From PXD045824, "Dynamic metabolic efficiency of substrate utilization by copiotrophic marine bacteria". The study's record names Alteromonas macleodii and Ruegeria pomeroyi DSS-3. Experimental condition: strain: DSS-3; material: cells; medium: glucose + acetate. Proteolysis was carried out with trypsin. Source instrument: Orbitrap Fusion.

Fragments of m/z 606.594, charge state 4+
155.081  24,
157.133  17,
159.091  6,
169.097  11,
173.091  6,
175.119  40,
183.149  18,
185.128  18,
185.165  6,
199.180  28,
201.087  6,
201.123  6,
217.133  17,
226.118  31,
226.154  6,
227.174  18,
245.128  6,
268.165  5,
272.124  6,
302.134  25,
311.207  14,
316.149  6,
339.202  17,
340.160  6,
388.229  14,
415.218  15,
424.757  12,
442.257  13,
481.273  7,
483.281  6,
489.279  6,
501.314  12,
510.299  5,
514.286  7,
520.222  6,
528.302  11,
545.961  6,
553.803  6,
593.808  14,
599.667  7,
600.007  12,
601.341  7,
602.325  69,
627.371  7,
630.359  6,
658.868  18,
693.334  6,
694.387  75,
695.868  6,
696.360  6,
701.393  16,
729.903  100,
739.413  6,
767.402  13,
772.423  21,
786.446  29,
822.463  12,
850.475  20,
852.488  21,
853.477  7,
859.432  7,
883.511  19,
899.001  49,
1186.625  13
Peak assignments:
- 729.903: y12(2+)
- 694.387: y11(2+)
- 602.325: y9(2+)
- 899.001: y16(2+)
- 175.119: y1
- 226.118: int. PGA
- 786.446: y13(2+)
- 199.180: a2
- 302.134: int. SDV
- 155.081: int. PG
- 852.488: b9
- 850.475: y15(2+)
- 227.174: b2
- 185.128: int. AI
- 658.868: y10(2+)
- 157.133: int. AI-CO
- 339.202: int. PGAI
- 415.218: int. LSDV
- 593.808: y9-NH3(2+)
- 1186.625: y9-NH3
- 424.757: y6(2+)
- 600.007: y16(3+) M+1
- 528.302: b5
- 599.667: y16(3+)
- 627.371: b6
- 481.273: int. PGAIAA
- 316.149: int. LSD
- 553.803: y8(2+)
- 201.123: int. LS
- 489.279: y7(2+)
Best candidate: ILSDVVPGAIAALPEELRQYIR (99%)
Chemical formula: C110H183N29O32; Matched intensity: 69%; Bonds covered: 13 of 21; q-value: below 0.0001; From protein: UDP-N-acetylglucosamine--N-acetylmuramyl-(pentapeptide) pyrophosphoryl-undecaprenol N-acetylglucosamine transferase (murG, Q5LU63); Protein positions: 197-218; Precursor neutral mass: 2422.347 Da; Order not fixed by the main ion series: S3-V5, G8-A9, L17-I21
Another precursor seems to contribute: AEAAWLAPALNDADAAVAAELAAAR [z=4] - b2 201.087, b3 272.124, y4 388.229, y5 501.314, y6 630.359, y7 701.393, y8 772.423